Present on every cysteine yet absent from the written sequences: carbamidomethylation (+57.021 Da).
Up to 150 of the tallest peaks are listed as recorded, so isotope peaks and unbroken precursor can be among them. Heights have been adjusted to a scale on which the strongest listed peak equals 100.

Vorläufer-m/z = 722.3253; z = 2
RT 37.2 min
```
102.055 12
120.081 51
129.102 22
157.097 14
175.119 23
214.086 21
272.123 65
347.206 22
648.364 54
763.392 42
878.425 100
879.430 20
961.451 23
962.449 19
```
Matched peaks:
175.119 → y(1)
347.206 → y(3)
648.364 → y(6)
763.392 → y(7)
878.425 → y(8)
157.097 → b(2)
272.123 → b(3)
129.102 → a(2)
120.081 → immonium F
879.430 → y(8)+i
Call: VGDFM(ox)DDSTITAR (near certain, 99%)
Modifications: oxidation on M5 | Chemical formula: C59H94N16O24S | Neutral mass: 1442.636 Da

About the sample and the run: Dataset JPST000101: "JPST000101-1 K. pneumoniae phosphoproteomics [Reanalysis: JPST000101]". This one is from Klebsiella pneumoniae. Sample details: extract: phosphopeptide enrichment. The protein sample was treated with trypsin for digestion. The measurements were made on TripleTOF 5600.